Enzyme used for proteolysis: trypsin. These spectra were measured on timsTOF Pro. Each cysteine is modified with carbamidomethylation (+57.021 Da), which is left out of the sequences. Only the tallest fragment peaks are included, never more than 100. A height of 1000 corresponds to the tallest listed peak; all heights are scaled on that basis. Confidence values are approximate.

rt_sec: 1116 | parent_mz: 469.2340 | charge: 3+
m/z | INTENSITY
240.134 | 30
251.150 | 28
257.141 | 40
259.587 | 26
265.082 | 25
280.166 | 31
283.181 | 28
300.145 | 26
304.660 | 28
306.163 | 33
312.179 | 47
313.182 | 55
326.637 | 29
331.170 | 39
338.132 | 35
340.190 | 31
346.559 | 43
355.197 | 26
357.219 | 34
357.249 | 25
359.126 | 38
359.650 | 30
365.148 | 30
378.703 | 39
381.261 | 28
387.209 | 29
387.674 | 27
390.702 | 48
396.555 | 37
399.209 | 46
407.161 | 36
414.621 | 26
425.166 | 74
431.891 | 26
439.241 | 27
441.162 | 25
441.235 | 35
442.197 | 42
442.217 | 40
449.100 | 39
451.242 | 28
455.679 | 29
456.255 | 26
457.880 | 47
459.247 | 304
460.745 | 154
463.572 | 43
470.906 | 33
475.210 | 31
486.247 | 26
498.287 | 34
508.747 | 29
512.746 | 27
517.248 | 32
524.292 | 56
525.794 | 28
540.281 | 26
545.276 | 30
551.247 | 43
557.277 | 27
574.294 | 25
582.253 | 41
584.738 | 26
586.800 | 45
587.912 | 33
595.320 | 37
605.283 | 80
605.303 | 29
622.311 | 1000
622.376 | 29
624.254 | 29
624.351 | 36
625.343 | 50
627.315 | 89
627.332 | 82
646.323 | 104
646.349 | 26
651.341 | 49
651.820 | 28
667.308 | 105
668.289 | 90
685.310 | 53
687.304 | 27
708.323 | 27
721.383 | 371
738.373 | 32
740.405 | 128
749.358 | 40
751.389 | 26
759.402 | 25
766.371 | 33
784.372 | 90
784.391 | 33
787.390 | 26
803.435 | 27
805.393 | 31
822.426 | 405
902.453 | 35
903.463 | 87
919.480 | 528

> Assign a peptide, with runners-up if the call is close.
NDEKPTVYFHR, probability 99%

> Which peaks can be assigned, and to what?
y2 312.179; int(EKP) 355.197; b3 359.126; y3-H2O 441.235; y3-NH3 442.217; y7-H2O(2+) 451.242; y3 459.247; y8(2+) 524.292; y4-NH3 605.283; y4 622.311; y10(2+) 646.323; b6-H2O 667.308; b6-NH3 668.289; b6 685.310; y5 721.383; b7-H2O 766.371; b7 784.391; y6-NH3 805.393; y6 822.426; y7-NH3 902.453; y7 919.480

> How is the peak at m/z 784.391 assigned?
m/z 784.391 is b7: the first 7 residues (NDEKPTV), charge 1+.